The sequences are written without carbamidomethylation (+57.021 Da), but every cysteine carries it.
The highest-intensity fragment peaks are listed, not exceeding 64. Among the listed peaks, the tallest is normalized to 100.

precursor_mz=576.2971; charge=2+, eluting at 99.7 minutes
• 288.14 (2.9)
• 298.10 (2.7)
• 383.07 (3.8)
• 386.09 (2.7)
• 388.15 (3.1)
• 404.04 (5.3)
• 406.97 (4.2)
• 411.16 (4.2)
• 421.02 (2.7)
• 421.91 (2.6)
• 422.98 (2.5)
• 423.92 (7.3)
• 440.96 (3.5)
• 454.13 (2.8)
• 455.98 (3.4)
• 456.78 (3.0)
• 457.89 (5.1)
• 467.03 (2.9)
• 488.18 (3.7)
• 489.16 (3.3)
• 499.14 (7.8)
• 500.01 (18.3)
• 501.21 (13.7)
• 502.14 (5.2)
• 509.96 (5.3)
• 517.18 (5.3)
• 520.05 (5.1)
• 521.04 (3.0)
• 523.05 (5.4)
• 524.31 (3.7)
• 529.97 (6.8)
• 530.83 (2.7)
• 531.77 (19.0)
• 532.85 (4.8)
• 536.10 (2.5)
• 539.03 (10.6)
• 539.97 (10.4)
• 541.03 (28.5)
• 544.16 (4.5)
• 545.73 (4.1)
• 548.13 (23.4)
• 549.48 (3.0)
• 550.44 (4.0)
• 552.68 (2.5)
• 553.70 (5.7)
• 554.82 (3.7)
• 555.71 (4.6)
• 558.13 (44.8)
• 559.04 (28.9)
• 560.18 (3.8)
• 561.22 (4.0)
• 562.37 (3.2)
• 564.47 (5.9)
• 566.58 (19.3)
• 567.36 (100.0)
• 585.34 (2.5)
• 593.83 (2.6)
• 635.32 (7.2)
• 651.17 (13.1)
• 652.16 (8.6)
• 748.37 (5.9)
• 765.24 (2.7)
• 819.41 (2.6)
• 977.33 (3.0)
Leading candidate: W[+31.9898]NAIM[+15.9949]TVLR
Probability correct: 0.90
Other candidates: none found
PTMs: dioxidation on W1 and oxidation on M5; Calculated mass: 1150.5805 Da; Share of listed intensity explained: 30%; Cleavages seen: 7 of 8; Neutral mass: 1150.580 Da; Order taken from the database: W1-N2
Fragment matches: 288.14 y2 | 386.09 b3-18 | 404.04 b3 | 488.18 y4 | 499.14 b4-18 | 500.01 b4-17 | 517.18 b4 | 567.36 prec-18^2 | 635.32 y5 | 765.24 b6 | 819.41 y7 | 977.33 b8

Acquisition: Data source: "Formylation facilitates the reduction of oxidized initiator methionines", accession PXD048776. The sample was taken from Escherichia coli. The sample: method: C18 nanoLC, Orbitrap Fusion Lumos, positive mode, DDA CID. The digesting enzyme was trypsin. The data were collected using CID fragmentation. MS2 resolution: low (0.5 m/z tolerance).